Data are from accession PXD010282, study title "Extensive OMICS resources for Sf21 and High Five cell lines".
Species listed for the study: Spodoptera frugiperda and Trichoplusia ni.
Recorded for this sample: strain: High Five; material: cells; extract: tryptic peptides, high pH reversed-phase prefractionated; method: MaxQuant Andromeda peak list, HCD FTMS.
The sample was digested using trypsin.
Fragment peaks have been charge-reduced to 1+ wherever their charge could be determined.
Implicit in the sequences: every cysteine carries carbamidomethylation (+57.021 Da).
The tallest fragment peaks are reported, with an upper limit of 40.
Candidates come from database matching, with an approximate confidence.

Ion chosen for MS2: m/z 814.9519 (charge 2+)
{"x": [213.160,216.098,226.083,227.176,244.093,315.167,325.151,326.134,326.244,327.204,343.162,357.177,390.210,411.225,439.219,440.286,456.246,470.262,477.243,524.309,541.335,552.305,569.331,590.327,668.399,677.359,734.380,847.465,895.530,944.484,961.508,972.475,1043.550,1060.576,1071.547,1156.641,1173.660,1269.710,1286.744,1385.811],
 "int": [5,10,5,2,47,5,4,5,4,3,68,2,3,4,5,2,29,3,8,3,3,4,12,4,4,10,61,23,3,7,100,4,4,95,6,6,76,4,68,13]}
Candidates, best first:
#1 NEVLLVNIGSLSTGGR (very high)
PTMs: none; Calculated mass: 1627.8893 Da; Precursor mass error: -0.1 ppm; Share of listed intensity explained: 97%; Stretches of unproven order: N1-E2, T13-R16
Interpreted peaks: 213.160 is internal-VL, 216.098 is a2, 226.083 is b2-H2O, 227.176 is internal-LL, 244.093 is b2, 315.167 is a3, 325.151 is b3-H2O, 326.134 is b3-NH3, 326.244 is internal-VLL, 327.204 is internal-LVN, 343.162 is b3, 390.210 is y4, 439.219 is b4-NH3, 440.286 is internal-LLVN, 456.246 is b4, 477.243 is y5, 541.335 is a5, 552.305 is b5-NH3, 569.331 is b5, 590.327 is y6, 668.399 is b6, 677.359 is y7, 734.380 is y8, 847.465 is y9, 895.530 is b8, 944.484 is y10-NH3, 961.508 is y10, 1043.550 is y11-NH3, 1060.576 is y11, 1156.641 is y12-NH3, 1173.660 is y12, 1269.710 is y13-NH3, 1286.744 is y13, 1385.811 is y14